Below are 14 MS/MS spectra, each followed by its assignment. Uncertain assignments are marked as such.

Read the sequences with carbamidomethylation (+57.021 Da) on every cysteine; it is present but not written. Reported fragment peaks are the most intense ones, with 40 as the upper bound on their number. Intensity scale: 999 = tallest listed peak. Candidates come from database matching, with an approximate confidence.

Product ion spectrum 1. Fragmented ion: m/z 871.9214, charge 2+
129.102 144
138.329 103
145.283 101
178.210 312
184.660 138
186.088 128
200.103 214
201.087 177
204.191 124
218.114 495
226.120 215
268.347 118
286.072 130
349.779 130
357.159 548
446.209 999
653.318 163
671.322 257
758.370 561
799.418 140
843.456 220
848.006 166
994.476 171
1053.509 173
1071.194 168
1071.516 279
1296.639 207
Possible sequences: unassigned

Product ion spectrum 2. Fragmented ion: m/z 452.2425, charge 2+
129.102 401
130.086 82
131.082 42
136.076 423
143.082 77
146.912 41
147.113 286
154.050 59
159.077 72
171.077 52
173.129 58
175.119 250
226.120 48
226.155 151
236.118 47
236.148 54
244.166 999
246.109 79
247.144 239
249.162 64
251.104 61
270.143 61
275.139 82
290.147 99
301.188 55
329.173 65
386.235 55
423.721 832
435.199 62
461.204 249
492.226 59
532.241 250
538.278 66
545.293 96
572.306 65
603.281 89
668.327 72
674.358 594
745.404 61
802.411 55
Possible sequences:
1) TGSLVSDPK: likely, 75%
What each peak is:
y1-H2O 129.102
y1-NH3 130.086
a2 131.082
y1 147.113
b2 159.077
y2-H2O 226.155
y2 244.166
b3 246.109
b6 545.293
y7 745.404

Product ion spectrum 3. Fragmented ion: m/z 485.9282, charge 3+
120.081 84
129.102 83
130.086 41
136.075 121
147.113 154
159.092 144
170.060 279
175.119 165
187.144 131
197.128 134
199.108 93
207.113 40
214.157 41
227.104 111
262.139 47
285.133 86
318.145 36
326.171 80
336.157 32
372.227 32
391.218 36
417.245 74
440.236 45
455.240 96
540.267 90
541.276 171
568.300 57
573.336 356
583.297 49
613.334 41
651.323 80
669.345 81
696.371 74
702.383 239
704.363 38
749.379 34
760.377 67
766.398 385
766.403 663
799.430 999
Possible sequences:
1) QLAYTLPTQQHR: probable, 85%
Precursor mass error: -0.2 ppm
Order not fixed by the main ion series: Q1-L6, Q10-H11
What each peak is:
imm(Y) 136.075
y1 175.119
a2 214.157
y5-H2O²⁺ 326.171
y3 440.236
y4 568.300
y5-H2O 651.323
y5 669.345
y6-NH3 749.379
y6 766.398

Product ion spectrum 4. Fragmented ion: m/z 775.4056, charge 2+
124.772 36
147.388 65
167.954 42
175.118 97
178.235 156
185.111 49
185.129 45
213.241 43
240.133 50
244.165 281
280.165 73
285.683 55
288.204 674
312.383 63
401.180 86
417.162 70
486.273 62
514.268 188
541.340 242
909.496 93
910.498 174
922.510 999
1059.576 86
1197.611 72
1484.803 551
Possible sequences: no confident match

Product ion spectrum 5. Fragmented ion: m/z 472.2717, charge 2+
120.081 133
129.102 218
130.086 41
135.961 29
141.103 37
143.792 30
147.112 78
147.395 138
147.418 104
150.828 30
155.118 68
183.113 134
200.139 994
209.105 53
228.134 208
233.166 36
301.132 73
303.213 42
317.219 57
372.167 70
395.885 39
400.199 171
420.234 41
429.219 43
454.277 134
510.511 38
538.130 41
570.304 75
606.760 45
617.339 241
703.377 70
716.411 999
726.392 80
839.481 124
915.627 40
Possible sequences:
1) NIVYHAVK: probable, 90%
Precursor mass error: +0.2 ppm
Order not fixed by the main ion series: N1-I2, A6-V7
What each peak is:
y1-H2O 129.102
y1-NH3 130.086
y1 147.112
a2 200.139
internal HA 209.105
b2 228.134
internal YH 301.132
y3 317.219
internal YHA 372.167
internal VYH 400.199
y4 454.277
y5 617.339
y6 716.411

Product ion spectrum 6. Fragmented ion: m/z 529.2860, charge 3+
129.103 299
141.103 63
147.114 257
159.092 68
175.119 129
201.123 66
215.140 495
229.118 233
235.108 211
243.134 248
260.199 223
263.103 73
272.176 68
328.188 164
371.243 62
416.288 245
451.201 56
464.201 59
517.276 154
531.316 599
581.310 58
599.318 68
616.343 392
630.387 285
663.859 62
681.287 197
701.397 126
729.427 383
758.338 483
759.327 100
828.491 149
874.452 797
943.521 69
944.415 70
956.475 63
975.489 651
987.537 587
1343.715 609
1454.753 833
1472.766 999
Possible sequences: unassigned

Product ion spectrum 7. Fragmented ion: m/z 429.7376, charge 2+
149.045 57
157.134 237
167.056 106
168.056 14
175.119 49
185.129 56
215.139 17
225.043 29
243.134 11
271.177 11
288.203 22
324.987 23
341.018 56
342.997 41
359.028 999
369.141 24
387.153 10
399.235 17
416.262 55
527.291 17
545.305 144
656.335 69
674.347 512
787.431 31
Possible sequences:
1) ALEEQLR: confident, 98%
Precursor mass error: -0.0 ppm
Order not fixed by the main ion series: none
What each peak is:
a2 157.134
y1 175.119
b2 185.129
internal LE-CO 215.139
internal LE 243.134
y2-NH3 271.177
y2 288.203
internal EEQ-H2O 369.141
internal EEQ 387.153
y3-NH3 399.235
y3 416.262
y4-H2O 527.291
y4 545.305
y5-H2O 656.335
y5 674.347
y6 787.431

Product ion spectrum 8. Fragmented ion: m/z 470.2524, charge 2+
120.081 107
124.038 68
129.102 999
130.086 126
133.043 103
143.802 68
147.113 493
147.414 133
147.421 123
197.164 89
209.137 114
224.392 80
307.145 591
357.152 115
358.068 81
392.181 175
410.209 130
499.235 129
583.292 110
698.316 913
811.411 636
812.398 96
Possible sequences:
1) KLDYLCK: probable, 95%
Precursor mass error: +0.8 ppm
Order not fixed by the main ion series: Y4-L5
What each peak is:
y1-H2O 129.102
y1-NH3 130.086
imm(C(cam)) 133.043
y1 147.113
y2 307.145
internal LDY 392.181
y4 583.292
y5 698.316
y6 811.411

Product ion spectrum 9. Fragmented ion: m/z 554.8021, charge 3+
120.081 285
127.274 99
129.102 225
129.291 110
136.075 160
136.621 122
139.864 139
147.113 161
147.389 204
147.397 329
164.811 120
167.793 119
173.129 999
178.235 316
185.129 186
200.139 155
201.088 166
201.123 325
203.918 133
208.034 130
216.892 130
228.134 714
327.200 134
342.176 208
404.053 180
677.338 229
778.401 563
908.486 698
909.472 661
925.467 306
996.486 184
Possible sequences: not identified

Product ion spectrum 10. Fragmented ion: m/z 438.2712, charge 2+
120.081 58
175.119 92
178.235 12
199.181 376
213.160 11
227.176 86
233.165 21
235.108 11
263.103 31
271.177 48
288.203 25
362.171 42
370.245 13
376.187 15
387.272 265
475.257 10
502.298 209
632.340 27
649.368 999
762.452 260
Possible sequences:
1) LLFDVLR: confident, 98%
Precursor mass error: +0.2 ppm
Order not fixed by the main ion series: none
What each peak is:
imm(F) 120.081
y1 175.119
a2 199.181
internal VL 213.160
b2 227.176
internal FD-CO 235.108
internal FD 263.103
y2-NH3 271.177
y2 288.203
internal FDV 362.171
y3-NH3 370.245
internal LFD 376.187
y3 387.272
internal LFDV 475.257
y4 502.298
y5-NH3 632.340
y5 649.368
y6 762.452

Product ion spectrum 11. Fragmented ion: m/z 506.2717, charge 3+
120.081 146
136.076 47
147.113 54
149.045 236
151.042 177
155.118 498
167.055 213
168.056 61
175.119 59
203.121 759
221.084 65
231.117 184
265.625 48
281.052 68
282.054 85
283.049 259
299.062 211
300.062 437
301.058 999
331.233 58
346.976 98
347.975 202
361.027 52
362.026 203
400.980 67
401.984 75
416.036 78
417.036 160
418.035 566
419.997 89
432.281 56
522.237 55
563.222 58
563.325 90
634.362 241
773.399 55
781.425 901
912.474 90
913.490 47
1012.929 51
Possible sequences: unassigned

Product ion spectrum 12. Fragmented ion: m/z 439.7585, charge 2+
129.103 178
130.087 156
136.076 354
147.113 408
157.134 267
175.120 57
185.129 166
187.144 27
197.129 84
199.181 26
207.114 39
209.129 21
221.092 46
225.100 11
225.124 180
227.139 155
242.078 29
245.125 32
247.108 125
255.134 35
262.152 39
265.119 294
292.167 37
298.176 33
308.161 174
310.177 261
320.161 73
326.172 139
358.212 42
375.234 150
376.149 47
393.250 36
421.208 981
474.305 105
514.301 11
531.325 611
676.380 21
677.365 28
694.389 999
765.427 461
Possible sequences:
1) LAYGVLSR: confident, 99%
Precursor mass error: +0.3 ppm
Order not fixed by the main ion series: none
What each peak is:
imm(Y) 136.076
a2 157.134
y1 175.120
b2 185.129
internal YG 221.092
y2-NH3 245.125
y2 262.152
internal YGV 320.161
y3-NH3 358.212
y3 375.234
y4 474.305
y5-NH3 514.301
y5 531.325
y6-H2O 676.380
y6-NH3 677.365
y6 694.389
y7 765.427

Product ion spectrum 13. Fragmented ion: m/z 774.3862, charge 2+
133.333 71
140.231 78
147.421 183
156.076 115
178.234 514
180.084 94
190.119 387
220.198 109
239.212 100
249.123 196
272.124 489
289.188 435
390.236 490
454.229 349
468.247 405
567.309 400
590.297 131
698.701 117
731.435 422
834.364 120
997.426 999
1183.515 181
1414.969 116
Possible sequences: none found

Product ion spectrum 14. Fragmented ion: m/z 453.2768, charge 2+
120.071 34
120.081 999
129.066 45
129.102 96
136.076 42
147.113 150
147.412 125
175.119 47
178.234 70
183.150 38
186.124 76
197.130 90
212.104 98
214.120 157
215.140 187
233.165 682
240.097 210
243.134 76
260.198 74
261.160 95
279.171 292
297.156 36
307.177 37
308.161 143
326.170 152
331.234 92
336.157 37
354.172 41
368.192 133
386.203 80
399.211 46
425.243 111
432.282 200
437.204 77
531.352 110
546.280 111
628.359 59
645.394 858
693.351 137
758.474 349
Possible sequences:
1) FLNVTALK: confident, 99%
Precursor mass error: +0.9 ppm
Order not fixed by the main ion series: none
What each peak is:
imm(F) 120.081
y1-H2O 129.102
y1 147.113
internal NV-CO 186.124
internal NV 214.120
a2 233.165
y2 260.198
b2 261.160
y3 331.234
internal NVTA 386.203
y4 432.282
y5 531.352
y6 645.394
y7 758.474

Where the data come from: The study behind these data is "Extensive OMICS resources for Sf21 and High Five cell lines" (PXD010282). Species in the dataset: Spodoptera frugiperda and Trichoplusia ni. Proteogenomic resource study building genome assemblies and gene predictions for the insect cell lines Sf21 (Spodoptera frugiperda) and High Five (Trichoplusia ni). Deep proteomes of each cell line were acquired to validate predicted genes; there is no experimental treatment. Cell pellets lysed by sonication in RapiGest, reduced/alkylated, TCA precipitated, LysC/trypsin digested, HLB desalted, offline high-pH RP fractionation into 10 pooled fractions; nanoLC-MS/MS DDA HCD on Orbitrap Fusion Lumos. Enzymatic digestion was performed using trypsin. Fragment m/z values are singly charged equivalents where a charge could be assigned, and as recorded otherwise.